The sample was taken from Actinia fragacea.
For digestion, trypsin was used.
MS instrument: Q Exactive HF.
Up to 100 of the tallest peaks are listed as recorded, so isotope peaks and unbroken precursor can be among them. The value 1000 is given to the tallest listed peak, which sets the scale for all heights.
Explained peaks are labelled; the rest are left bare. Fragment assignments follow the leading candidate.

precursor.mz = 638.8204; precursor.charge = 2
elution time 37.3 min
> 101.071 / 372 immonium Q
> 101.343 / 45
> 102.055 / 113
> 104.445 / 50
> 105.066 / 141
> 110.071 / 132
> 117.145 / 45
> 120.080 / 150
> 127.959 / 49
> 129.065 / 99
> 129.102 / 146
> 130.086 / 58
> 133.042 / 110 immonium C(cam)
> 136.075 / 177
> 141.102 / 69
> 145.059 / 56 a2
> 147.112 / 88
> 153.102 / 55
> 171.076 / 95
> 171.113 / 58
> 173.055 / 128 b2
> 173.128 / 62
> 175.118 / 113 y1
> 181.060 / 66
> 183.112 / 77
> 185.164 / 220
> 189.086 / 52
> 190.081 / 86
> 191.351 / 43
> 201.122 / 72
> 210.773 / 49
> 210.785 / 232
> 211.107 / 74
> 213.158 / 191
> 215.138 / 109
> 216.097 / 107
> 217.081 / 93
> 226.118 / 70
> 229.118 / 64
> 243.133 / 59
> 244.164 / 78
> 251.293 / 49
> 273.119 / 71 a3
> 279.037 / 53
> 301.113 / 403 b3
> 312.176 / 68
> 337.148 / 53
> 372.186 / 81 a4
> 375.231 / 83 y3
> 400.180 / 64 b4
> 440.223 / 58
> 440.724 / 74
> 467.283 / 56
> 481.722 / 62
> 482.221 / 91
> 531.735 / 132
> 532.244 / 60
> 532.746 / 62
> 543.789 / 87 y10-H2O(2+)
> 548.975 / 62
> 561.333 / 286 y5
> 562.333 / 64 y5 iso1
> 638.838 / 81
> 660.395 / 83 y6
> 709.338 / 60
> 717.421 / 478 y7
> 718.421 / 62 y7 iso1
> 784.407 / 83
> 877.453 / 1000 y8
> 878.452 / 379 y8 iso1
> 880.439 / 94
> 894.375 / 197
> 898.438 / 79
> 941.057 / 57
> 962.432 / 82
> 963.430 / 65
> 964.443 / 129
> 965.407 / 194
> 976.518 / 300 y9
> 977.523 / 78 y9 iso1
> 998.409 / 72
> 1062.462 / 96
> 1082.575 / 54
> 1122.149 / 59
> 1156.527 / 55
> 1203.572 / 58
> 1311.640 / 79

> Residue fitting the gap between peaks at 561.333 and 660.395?
The gap amounts to 99.062; the matching residue is valine (V) at residue mass 99.068.

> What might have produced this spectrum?
GDQVC[Carbamidomethyl]GVSVSLR, probability 99%

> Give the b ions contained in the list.
b2, b3 and b4.

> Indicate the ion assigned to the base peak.
Peak m/z 877.453 -> y8: the last 8 residues (CGVSVSLR), charge 1+.

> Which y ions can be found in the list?
y1, y3, y5, y6, y7, y8 and y9.

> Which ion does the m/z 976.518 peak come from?
The peak at m/z 976.518 is y9: the last 9 residues (VCGVSVSLR), charge 1+.